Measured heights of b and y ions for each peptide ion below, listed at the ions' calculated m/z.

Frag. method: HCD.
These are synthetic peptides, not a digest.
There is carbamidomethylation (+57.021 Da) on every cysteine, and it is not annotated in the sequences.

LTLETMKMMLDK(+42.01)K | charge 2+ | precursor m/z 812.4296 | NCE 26
(147.113, 0.09) y1 | (215.139, 0.20) b2 | (317.218, 1.00) y2 | (432.245, 0.19) y3 | (545.329, 0.07) y4 | (648.822, 0.32) y10(2+) |
(676.370, 0.09) y5 | (705.364, 0.55) y11(2+) | (755.888, 0.33) y12(2+) | (807.410, 0.24) y6 | (935.505, 0.32) y7 | (948.489, 0.16) b8 |
(1066.546, 0.29) y8 | (1079.530, 0.08) b9 | (1167.593, 0.34) y9 | (1192.614, 0.08) b10 | (1296.636, 0.17) y10 | (1307.641, 0.54) b11 |
(1409.720, 0.07) y11 | (1477.746, 0.07) b12

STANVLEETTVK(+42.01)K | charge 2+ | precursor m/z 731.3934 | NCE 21
(147.113, 0.12) y1 | (189.087, 0.05) b2 | (260.124, 0.02) b3 | (317.218, 0.19) y2 | (374.167, 0.13) b4 | (416.287, 0.07) y3 |
(473.235, 0.40) b5 | (517.334, 0.13) y4 | (544.814, 0.01) y9(2+) | (586.320, 0.12) b6 | (601.835, 0.04) y10(2+) | (618.382, 0.12) y5 |
(637.354, 0.14) y11(2+) | (687.877, 0.02) y12(2+) | (715.362, 0.06) b7 | (747.425, 0.21) y6 | (844.405, 0.05) b8 | (876.467, 0.50) y7 |
(945.452, 0.04) b9 | (989.551, 1.00) y8 | (1046.500, 0.01) b10 | (1088.620, 0.15) y9 | (1145.568, 0.02) b11 | (1202.663, 0.13) y10 |
(1273.700, 0.07) y11 | (1315.674, 0.06) b12

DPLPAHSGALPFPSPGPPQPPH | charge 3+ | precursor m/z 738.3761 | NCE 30
(156.077, 0.10) y1 | (213.087, 0.06) b2 | (253.130, 0.06) y2 | (326.171, 0.07) b3 | (336.677, 0.33) y6(2+) | (350.182, 0.50) y3 |
(413.714, 1.00) y8(2+) | (423.709, 0.06) b9(2+) | (457.230, 0.09) y9(2+) | (478.241, 0.04) y4 | (480.251, 0.11) b10(2+) | (505.756, 0.24) y10(2+) |
(528.777, 0.17) b11(2+) | (575.294, 0.08) y5 | (579.291, 0.02) y11(2+) | (602.311, 0.02) b12(2+) | (627.817, 0.04) y12(2+) | (631.320, 0.04) b6 |
(672.346, 0.26) y6 | (718.352, 0.02) b7 | (729.368, 0.22) y7 | (826.421, 0.55) y8 | (846.410, 0.21) b9 | (913.453, 0.09) y9 |
(944.479, 0.02) y19(2+) | (959.495, 0.65) b10 | (1010.505, 0.42) y10 | (1157.574, 0.06) y11 | (1203.616, 0.33) b12 | (1254.627, 0.05) y12 |
(1387.700, 0.05) b14

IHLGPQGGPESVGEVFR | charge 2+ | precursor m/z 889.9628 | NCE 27
(175.119, 0.14) y1 | (251.150, 1.00) b2 | (322.187, 0.06) y2 | (364.234, 0.78) b3 | (421.256, 0.34) y3 | (510.261, 0.05) y9(2+) |
(607.320, 0.13) y5 | (646.367, 0.13) b6 | (679.839, 0.27) y13(2+) | (703.389, 0.10) b7 | (706.388, 0.05) y6 | (708.349, 0.23) y14(2+) |
(760.410, 0.08) b8 | (764.891, 0.69) y15(2+) | (793.420, 0.15) y7 | (833.421, 0.72) y16(2+) | (986.505, 0.04) b10 | (1019.516, 0.17) y9 |
(1076.537, 0.19) y10 | (1133.559, 0.32) y11 | (1172.606, 0.05) b12 | (1358.670, 0.46) y13 | (1415.691, 0.93) y14 | (1457.738, 0.06) b15 |
(1528.775, 0.73) y15 | (1604.807, 0.03) b16

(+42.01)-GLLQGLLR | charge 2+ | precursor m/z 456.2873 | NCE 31
(175.119, 0.12) y1 | (213.123, 0.31) b2 | (288.203, 0.09) y2 | (293.687, 0.03) y5(2+) | (326.207, 0.15) b3 | (350.229, 0.06) y6(2+) |
(401.287, 0.04) y3 | (454.266, 0.01) b4 | (458.309, 0.75) y4 | (511.287, 0.06) b5 | (586.367, 1.00) y5 | (699.451, 0.30) y6

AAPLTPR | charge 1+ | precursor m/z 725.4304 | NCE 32
(175.119, 0.33) y1 | (240.134, 0.25) b3 | (272.172, 1.00) y2 | (373.219, 0.30) y3 | (454.266, 0.56) b5 | (583.356, 0.39) y5

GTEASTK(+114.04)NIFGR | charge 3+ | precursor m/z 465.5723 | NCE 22
(159.076, 0.28) b2 | (175.119, 0.04) y1 | (190.108, 0.02) y3(2+) | (232.140, 0.17) y2 | (246.650, 0.04) y4(2+) | (288.119, 0.07) b3 |
(303.672, 0.03) y5(2+) | (359.156, 0.06) b4 | (379.209, 1.00) y3 | (395.190, 0.03) b7(2+) | (424.741, 0.10) y6(2+) | (446.188, 0.03) b5 |
(452.212, 0.05) b8(2+) | (475.264, 0.16) y7(2+) | (492.293, 0.20) y4 | (508.754, 0.04) b9(2+) | (518.780, 0.40) y8(2+) | (554.299, 0.54) y9(2+) |
(606.336, 0.37) y5 | (610.799, 0.06) b11(2+) | (618.820, 0.63) y10(2+) | (789.374, 0.04) b7 | (848.474, 0.03) y6 | (903.417, 0.16) b8 |
(949.521, 0.02) y7 | (1016.501, 0.02) b9

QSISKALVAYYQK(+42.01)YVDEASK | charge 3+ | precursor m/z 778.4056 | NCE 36
(147.113, 0.33) y1 | (216.098, 0.15) b2 | (234.145, 0.55) y2 | (305.182, 0.50) y3 | (329.182, 0.13) b3 | (416.214, 0.32) b4 |
(434.225, 0.51) y4 | (491.248, 0.03) y8(2+) | (549.251, 0.87) y5 | (615.346, 0.14) b6 | (648.320, 0.65) y6 | (728.430, 0.19) b7 |
(811.383, 1.00) y7 | (827.499, 0.15) b8 | (898.536, 0.18) b9 | (981.489, 0.62) y8 | (1061.599, 0.10) b10 | (1109.547, 0.17) y9 |
(1224.662, 0.03) b11 | (1272.611, 0.15) y10 | (1352.721, 0.04) b12

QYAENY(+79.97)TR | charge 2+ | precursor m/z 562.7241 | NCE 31
(175.119, 0.10) y1 | (276.167, 0.12) y2 | (292.129, 0.09) b2 | (363.166, 0.06) b3 | (381.645, 0.04) y5(2+) | (417.163, 0.07) y6(2+) |
(519.196, 0.23) y3 | (633.239, 0.77) y4 | (762.282, 0.25) y5 | (833.319, 1.00) y6 | (996.382, 0.12) y7

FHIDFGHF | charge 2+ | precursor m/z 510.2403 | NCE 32
(285.135, 1.00) b2 | (303.145, 0.32) y2 | (360.167, 0.12) y3 | (398.219, 0.09) b3 | (436.706, 0.44) y7(2+) | (507.235, 0.17) y4 |
(622.262, 0.28) y5 | (717.336, 0.16) b6 | (735.346, 0.38) y6

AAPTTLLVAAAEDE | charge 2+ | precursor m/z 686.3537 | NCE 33
(143.081, 0.24) b2 | (148.060, 0.50) y1 | (240.134, 0.03) b3 | (263.087, 1.00) y2 | (341.182, 0.03) b4 | (392.130, 0.18) y3 |
(442.230, 0.14) b5 | (463.167, 0.24) y4 | (534.204, 0.13) y5 | (555.314, 0.24) b6 | (605.241, 0.26) y6 | (668.398, 0.28) b7 |
(704.310, 0.06) y7 | (767.466, 0.27) b8 | (817.394, 0.03) y8 | (838.503, 0.14) b9 | (909.540, 0.06) b10

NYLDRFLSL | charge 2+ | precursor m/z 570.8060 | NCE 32
(132.102, 0.15) y1 | (219.134, 0.29) y2 | (278.114, 0.13) b2 | (391.198, 0.08) b3 | (635.388, 0.09) y5 | (662.326, 0.07) b5 |
(750.414, 0.49) y6 | (809.394, 0.10) b6 | (863.499, 1.00) y7 | (922.478, 0.17) b7 | (1009.510, 0.07) b8 | (1026.562, 0.06) y8